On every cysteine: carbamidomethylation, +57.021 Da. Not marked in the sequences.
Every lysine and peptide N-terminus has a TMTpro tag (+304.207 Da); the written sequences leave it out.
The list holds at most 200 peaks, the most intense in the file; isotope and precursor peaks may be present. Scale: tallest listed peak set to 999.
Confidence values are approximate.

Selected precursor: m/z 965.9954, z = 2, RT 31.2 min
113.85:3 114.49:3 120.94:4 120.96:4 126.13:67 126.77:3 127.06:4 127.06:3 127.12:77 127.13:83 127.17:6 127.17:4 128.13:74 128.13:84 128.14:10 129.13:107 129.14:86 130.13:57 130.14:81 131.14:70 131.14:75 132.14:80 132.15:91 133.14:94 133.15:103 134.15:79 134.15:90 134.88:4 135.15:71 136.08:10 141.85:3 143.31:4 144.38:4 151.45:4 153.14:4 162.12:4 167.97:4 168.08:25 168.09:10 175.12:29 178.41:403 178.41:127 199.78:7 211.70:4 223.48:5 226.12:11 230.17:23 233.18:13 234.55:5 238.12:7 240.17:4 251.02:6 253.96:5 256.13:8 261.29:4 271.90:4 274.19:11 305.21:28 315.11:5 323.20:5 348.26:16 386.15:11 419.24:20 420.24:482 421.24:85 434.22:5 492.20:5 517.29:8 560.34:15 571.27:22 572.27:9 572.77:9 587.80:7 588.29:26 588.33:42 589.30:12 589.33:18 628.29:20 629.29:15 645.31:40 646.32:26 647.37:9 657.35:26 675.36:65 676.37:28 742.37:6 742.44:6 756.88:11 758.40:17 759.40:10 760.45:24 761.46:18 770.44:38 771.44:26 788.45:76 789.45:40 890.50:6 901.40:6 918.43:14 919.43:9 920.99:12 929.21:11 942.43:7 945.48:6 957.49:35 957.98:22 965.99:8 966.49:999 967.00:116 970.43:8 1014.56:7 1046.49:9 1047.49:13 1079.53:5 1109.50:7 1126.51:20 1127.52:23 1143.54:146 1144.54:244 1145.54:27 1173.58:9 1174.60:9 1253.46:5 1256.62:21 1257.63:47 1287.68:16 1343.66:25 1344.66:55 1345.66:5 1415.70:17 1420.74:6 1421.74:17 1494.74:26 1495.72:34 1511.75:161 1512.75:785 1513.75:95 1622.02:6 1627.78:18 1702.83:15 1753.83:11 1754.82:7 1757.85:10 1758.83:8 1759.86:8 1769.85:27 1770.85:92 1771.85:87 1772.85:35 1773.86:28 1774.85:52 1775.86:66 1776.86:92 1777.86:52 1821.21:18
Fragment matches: 175.12 y1 +R, 274.19 y2 +V, 434.22 y3 +C, 588.29 y5 +PG, 645.31 y6 +G, 758.40 y7 +L, 918.43 y8 +C, 1046.49 y9 +Q, 1143.54 y10 +P, 1256.62 y11 +L, 1343.66 y12 +S, 1511.75 y14 +PA, 420.24 b1 +D, 517.29 b2 +P, 588.33 b3 +A, 675.36 b4 +S, 788.45 b5 +L, 1173.58 b8 +PQC, 571.27 y5-17, 628.29 y6-17, 901.40 y8-17, 1126.51 y10-17, 657.35 b4-18, 770.44 b5-18, 560.34 a3, 647.37 a4, 760.45 a5, 965.99 precursor(2+), 238.12 internal PAS-18, 256.13 internal PAS, 315.11 internal PGC, 386.15 internal PQC, 305.21 cleaved tag, 126.13 tag reporter, 127.12 tag reporter, 127.13 tag reporter, 128.13 tag reporter, 128.13 tag reporter, 128.14 tag reporter, 129.13 tag reporter, 129.14 tag reporter, 130.13 tag reporter, 130.14 tag reporter, 131.14 tag reporter, 131.14 tag reporter, 132.14 tag reporter, 132.15 tag reporter, 133.14 tag reporter, 133.15 tag reporter, 134.15 tag reporter, 134.15 tag reporter, 135.15 tag reporter, 421.24 b1 iso1, 572.27 y5-17 iso1, 589.30 y5 iso1, 589.33 b3 iso1, 629.29 y6-17 iso1, 646.32 y6 iso1, 676.37 b4 iso1, 759.40 y7 iso1, 761.46 a5 iso1, 771.44 b5-18 iso1, 789.45 b5 iso1, 919.43 y8 iso1, 1127.52 y10-17 iso1
Best candidate: DPASLPQCLGPGCVR
Assignment confidence: confident
Chemical formula: C75[13C]7H136N22[15N]2O25S2
Monoisotopic mass: 1929.9725 Da
Precursor error: +1.9 ppm
Intensity explained: 44%
Backbone bonds with an ion: 13 of 14
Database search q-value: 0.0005
Protein's organism: Homo sapiens
Measured neutral mass: 1929.976 Da
Order not shown by the fragments: P11-G12

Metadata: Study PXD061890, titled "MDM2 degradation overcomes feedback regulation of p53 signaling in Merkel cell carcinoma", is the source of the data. The sample was prepared from Homo sapiens. Proteins were digested with trypsin. For these measurements the instrument was Orbitrap Fusion Lumos and fragmentation was done by HCD.